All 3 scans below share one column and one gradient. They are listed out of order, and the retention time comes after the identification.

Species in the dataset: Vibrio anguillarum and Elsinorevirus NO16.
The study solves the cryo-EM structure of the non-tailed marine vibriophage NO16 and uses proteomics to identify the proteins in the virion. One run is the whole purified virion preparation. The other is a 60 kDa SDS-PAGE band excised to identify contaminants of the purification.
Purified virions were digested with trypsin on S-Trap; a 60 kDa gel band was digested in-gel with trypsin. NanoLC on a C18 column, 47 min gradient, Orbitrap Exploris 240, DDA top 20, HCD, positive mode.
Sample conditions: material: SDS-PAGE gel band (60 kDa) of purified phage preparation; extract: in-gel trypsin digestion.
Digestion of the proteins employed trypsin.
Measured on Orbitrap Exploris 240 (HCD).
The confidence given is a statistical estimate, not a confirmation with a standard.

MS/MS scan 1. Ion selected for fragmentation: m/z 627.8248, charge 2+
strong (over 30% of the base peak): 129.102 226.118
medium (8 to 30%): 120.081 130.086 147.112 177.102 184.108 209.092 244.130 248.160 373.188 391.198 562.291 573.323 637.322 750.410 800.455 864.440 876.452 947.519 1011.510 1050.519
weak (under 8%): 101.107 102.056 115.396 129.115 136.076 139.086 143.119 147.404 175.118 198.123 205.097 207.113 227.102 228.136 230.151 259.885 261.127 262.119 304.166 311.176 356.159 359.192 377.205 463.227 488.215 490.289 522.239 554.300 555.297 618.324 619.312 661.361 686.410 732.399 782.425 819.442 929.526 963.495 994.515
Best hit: DKFNLM(+15.99)LETK
Reliability: secure
Marked peaks: 101.107 imm. K, 102.056 imm. E, 120.081 imm. F, 129.102 y1-H2O, 130.086 y1-NH3, 147.112 y1, 226.118 b2-H2O, 227.102 b2-NH3, 228.136 internal NL, 230.151 y2-H2O, 244.130 b2, 248.160 y2, 261.127 internal LM(+15.99), 262.119 internal FN, 359.192 y3-H2O, 373.188 b3-H2O, 377.205 y3, 391.198 b3, 488.215 b4-NH3, 490.289 y4, 522.239 internal FNLM(+15.99), 573.323 y5-CH4SO, 618.324 b5, 619.312 parent-NH3++, 637.322 y5, 686.410 y6-CH4SO, 732.399 y6-H2O, 750.410 y6, 800.455 y7-CH4SO, 864.440 y7, 947.519 y8-CH4SO, 1011.510 y8
RT: 25.0 min

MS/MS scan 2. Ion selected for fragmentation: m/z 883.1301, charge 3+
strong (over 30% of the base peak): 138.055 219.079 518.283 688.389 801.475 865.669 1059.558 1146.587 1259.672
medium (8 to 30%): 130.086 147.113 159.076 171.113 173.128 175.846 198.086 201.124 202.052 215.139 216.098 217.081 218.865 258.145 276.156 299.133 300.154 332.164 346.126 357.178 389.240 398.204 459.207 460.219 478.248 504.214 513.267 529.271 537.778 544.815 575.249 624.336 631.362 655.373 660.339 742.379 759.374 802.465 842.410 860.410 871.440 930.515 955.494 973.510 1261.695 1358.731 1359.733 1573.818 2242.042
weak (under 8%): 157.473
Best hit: AM(+15.99)LQDIATLTGGTVISEEIGLELEK
Reliability: secure
Marked peaks: 130.086 y1-NH3, 147.113 y1, 159.076 internal TG, 171.113 internal IG, 173.128 internal TV-CO, 198.086 internal TGG-H2O, 201.124 internal TV, 215.139 internal TL, 216.098 internal TGG, 217.081 internal SE, 219.079 b2, 258.145 y2-H2O, 276.156 y2, 300.154 internal DIA, 332.164 b3, 346.126 internal SEE, 357.178 internal LQD, 389.240 y3, 459.207 internal ISEE, 460.219 b4, 504.214 internal M(+15.99)LQD, 518.283 y4, 575.249 b5, 624.336 b6-CH4SO, 631.362 y5, 688.389 y6, 759.374 b7, 801.475 y7, 842.410 b8-H2O, 860.410 b8, 930.515 y8, 955.494 b9-H2O, 973.510 b9, 1059.558 y9, 1146.587 y10, 1259.672 y11, 1358.731 y12, 1359.733 y12 isotope, 1573.818 y15
RT: 50.6 min

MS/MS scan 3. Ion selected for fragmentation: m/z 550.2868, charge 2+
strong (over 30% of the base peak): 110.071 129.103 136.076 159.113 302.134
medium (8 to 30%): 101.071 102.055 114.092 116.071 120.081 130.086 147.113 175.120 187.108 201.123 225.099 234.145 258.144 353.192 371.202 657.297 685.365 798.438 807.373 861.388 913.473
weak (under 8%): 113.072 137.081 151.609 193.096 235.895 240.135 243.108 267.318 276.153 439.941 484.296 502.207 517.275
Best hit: SVDLGGSIHSK
Reliability: probable
Marked peaks: 110.071 imm. H, 129.103 y1-H2O, 130.086 y1-NH3, 147.113 y1, 159.113 a2, 187.108 b2, 201.123 internal SI, 225.099 internal HS, 234.145 y2, 240.135 internal GSI-H2O, 258.144 internal GSI, 302.134 b3, 353.192 y3-H2O, 371.202 y3, 685.365 y7, 798.438 y8, 913.473 y9
RT: 18.6 min